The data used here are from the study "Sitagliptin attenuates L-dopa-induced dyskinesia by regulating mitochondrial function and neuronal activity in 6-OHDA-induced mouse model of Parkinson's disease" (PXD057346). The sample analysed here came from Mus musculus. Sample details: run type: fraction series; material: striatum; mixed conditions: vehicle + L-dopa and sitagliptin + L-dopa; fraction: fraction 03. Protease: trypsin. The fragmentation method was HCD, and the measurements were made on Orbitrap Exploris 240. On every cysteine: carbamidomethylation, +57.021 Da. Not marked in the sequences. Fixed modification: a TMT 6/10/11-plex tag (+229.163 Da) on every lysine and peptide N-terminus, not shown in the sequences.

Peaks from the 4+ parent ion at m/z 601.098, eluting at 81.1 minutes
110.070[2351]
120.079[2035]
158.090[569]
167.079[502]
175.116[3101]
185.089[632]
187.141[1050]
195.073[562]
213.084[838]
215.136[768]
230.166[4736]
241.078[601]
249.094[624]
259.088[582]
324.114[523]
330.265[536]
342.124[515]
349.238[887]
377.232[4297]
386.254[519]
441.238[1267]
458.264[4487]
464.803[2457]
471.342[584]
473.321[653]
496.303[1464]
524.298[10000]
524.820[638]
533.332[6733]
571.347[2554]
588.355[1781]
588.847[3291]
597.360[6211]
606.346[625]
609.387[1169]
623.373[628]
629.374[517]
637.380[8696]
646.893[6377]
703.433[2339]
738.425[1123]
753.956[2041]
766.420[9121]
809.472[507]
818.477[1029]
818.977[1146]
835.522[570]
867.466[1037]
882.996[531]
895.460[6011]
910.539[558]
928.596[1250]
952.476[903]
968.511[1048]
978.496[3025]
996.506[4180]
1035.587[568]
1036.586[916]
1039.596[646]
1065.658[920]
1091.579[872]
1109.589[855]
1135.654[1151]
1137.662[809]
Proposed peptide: FFLEETLVQHKLPSVR [0.99]
Elemental formula: C107[13C]8H183N25[15N]2O28; Theoretical neutral mass: 2400.3935 Da; Explained intensity: 91%; Cleavages seen: 13 of 15; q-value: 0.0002; Measured neutral mass: 2400.363 Da
Fragment ions:
m/z 110.070: imm. H
m/z 120.079: imm. F
m/z 158.090: y1-NH3
m/z 167.079: PS-H2O internal
m/z 175.116: y1
m/z 185.089: PS internal
m/z 187.141: TL-CO internal
m/z 215.136: TL internal
m/z 230.166: intact tag
m/z 241.078: EE-H2O internal
m/z 259.088: EE internal
m/z 349.238: a1
m/z 377.232: b1
m/z 441.238: y4-NH3
m/z 458.264: y4
m/z 464.803: y6 2+
m/z 471.342: KL internal
m/z 496.303: a2
m/z 524.298: b2
m/z 524.820: y7-NH3 2+
m/z 533.332: y7 2+
m/z 571.347: y5
m/z 588.355: y8-H2O 2+
m/z 588.847: y8-NH3 2+
m/z 597.360: y8 2+
m/z 609.387: a3
m/z 623.373: QHK internal
m/z 637.380: b3
m/z 646.893: y9 2+
m/z 703.433: y10 2+
m/z 738.425: a4
m/z 753.956: y11 2+
m/z 766.420: b4
m/z 809.472: y12-H2O 2+
m/z 818.477: y12 2+
m/z 818.977: y12 2+ M+1
m/z 867.466: a5
m/z 882.996: y13 2+
m/z 895.460: b5
m/z 928.596: y6
m/z 968.511: a6
m/z 978.496: b6-H2O
m/z 996.506: b6
m/z 1065.658: y7
m/z 1091.579: b7-H2O
m/z 1109.589: b7